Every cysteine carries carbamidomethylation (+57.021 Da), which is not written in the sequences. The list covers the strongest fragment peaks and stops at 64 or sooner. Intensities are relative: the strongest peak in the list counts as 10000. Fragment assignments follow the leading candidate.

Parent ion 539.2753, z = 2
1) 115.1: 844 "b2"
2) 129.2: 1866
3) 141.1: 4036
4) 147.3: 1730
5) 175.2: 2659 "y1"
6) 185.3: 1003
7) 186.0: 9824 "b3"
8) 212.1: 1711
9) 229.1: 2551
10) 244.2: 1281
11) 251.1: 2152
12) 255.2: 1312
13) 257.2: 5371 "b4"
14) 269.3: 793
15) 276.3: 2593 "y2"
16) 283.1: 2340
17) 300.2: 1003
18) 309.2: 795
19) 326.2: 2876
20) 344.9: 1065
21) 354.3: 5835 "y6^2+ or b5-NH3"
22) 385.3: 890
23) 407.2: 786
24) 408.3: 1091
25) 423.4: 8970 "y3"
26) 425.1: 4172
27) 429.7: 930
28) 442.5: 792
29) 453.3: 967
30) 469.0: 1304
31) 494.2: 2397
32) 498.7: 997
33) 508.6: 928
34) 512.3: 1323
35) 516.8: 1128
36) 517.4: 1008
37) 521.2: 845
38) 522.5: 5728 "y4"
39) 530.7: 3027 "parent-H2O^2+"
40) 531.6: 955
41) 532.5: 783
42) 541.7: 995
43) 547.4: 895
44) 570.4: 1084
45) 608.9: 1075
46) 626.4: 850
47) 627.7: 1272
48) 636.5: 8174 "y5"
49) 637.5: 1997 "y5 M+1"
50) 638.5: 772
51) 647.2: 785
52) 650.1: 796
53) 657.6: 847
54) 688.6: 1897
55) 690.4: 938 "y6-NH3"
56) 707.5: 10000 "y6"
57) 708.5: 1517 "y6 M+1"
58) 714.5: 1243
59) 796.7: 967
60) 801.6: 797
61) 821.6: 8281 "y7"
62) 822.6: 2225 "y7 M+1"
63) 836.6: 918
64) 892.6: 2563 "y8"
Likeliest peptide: GGAANANVFTR, 99%
Mods: none | Molecular formula: C45H72N16O15 | Mass error: -0.2 ppm | Bond coverage: 9 of 10 | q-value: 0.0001 | Protein match: Squalene--hopene cyclase (shc, A0A1S1NYH7) | Species: Methylorubrum extorquens | Residues whose order the peaks leave open: none

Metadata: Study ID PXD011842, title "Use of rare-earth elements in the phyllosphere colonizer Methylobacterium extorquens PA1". Sample origin: Methylorubrum extorquens PA1. The sample: strain: PA1; material: bacterial cells. The peptides result from digestion with trypsin. MS/MS on Orbitrap Fusion, fragmentation by HCD. Low-resolution MS/MS; allow 0.5 m/z on fragment masses.